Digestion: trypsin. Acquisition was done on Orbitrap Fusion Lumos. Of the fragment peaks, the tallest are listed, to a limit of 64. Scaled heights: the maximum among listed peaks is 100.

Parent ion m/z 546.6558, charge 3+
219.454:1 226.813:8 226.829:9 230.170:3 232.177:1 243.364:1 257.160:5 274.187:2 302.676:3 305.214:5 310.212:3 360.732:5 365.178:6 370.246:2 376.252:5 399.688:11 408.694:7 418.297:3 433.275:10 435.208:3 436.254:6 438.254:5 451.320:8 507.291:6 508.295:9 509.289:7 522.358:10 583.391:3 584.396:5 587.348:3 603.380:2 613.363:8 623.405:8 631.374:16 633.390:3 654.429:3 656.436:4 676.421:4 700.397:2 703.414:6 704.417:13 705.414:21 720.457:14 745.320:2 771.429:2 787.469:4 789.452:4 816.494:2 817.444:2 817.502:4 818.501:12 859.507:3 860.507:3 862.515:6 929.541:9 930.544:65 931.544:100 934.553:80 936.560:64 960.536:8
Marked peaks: 451.320 y1, 522.358 y2, 623.405 y3, 720.457 y4, 360.732 y4++, 376.252 b1, 433.275 b2, 631.374 b4, 613.363 b4-H2O, 603.380 a4, 305.214 tag ion
Hits: {"[TMTpro]-AGPTWTPTAK[TMTpro]": 0.90}
Chemical formula: C63[13C]14H122N14[15N]4O20 | Intensity explained: 15% | Backbone bonds with an ion: 7 of 9 | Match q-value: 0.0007 | Measured neutral mass: 1636.946 Da
Likely co-fragmented peptide: [TMTpro]-MAPVIVR [z=2] - 274.187 y2, 507.291 b2, 583.391 y5, 654.429 y6, 703.414 b4, 816.494 b5